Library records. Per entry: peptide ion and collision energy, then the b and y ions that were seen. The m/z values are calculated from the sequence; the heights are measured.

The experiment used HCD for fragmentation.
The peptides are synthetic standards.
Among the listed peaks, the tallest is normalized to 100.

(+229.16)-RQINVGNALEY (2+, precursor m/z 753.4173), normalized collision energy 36
182.081 6 y1
386.271 3 b1
420.766 3 b5^2+
449.277 11 b6^2+
506.298 100 b7^2+
514.330 2 b2
541.817 62 b8^2+
598.359 17 b9^2+
627.414 2 b3
662.880 16 b10^2+
741.457 7 b4
840.525 3 b5
897.547 7 b6
1011.590 15 b7
1082.627 16 b8
1195.711 4 b9
1324.753 1 b10

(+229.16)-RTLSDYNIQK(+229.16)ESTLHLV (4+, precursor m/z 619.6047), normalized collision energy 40
118.086 5 y1
231.170 18 y2
244.163 2 b2^2+
368.229 10 y3
401.735 100 b5^2+
483.266 17 b6^2+
487.319 9 b2
540.288 82 b7^2+
559.994 33 b10^3+
596.830 27 b8^2+
603.009 28 b11^3+
626.005 21 y14^3+
632.019 33 b12^3+
642.380 5 y9^2+
660.859 17 b9^2+
665.702 32 b13^3+
697.383 6 y16^3+
703.397 10 b14^3+
802.462 15 b5
839.488 10 b10^2+
904.009 5 b11^2+
947.525 8 b12^2+
998.049 12 b13^2+
1079.568 11 b7

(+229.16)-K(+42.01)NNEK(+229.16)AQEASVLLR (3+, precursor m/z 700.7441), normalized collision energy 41
175.119 100 y1
288.203 13 y2
379.206 3 b4^2+
400.276 31 b1
401.287 17 y3
500.355 4 y4
514.319 16 b2
557.835 21 b5^2+
587.388 8 y5
593.353 14 b6^2+
628.362 17 b3
657.383 18 b7^2+
658.425 26 y6
672.414 4 y10^2+
721.904 27 b8^2+
757.404 33 b4
787.467 25 y7
800.938 22 b10^2+
850.473 6 b11^2+
850.978 11 y13^2+
915.526 8 y8
963.557 6 b13^2+
986.563 17 y9

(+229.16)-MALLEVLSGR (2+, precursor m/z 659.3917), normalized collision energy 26
175.119 34 y1
232.140 9 y2
319.172 14 y3
361.211 72 b1
432.248 58 b2
443.771 18 y8^2+
531.325 92 y5
545.332 41 b3
773.452 32 y7
787.459 100 b5
886.527 71 b6
957.573 56 y9
999.611 31 b7
1086.643 9 b8
1143.665 6 b9

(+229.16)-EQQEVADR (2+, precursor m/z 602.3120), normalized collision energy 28
175.119 100 y1
290.146 3 y2
359.213 16 b1
361.183 3 y3
460.251 15 y4
487.271 8 b2
589.294 3 y5
615.330 7 b3
744.373 21 b4
843.441 10 b5
845.411 12 y7
914.478 4 b6
1029.505 14 b7